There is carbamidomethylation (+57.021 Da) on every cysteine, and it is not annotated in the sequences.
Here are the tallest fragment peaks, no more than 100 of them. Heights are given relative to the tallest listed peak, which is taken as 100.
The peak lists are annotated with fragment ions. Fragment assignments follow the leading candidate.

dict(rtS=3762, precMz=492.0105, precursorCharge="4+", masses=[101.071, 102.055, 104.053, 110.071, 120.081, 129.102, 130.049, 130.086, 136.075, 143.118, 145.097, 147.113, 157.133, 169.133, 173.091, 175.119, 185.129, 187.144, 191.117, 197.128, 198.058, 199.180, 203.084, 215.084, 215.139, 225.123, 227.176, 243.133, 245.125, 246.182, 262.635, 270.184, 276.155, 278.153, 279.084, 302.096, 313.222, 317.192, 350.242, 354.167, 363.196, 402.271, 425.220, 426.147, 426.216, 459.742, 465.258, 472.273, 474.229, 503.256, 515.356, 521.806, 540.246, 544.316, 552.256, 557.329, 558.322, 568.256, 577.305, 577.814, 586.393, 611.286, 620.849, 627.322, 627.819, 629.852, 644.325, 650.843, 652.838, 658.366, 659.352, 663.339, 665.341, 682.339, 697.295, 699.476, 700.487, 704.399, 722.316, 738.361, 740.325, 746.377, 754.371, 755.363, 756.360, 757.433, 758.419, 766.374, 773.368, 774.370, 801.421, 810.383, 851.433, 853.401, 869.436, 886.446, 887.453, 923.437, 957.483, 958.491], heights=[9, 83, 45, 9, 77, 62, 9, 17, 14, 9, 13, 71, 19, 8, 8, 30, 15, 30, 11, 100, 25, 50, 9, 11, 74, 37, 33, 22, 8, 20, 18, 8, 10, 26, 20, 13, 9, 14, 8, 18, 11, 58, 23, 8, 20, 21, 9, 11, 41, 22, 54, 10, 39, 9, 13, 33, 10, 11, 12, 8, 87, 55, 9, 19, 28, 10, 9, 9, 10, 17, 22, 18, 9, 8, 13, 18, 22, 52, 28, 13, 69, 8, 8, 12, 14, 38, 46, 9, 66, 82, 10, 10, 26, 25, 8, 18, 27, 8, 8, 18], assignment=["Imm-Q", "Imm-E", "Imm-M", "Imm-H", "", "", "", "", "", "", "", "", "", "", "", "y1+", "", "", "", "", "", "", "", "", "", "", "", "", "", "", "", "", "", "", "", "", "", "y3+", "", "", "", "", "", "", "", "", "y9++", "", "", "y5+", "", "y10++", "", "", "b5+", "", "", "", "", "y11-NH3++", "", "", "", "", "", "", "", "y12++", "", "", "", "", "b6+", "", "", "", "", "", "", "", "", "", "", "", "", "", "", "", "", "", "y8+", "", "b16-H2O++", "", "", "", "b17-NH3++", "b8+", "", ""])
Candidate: AM(ox)HPVLEELKGQIGEAAR
Assignment confidence: 0.90
Calculated monoisotopic mass: 1964.0149 Da | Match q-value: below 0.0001
Another precursor seems to contribute: ELEADFMK, 2+, precursor 491.73. Ions: y1+ 147.11, b2+ 243.13, y2+ 278.15, y3+ 425.22, y4+ 540.25, y5+ 611.29, y6+ 740.33

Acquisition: Proteolysis was carried out with trypsin. The instrument was Orbitrap Exploris 480, and the fragmentation method was HCD.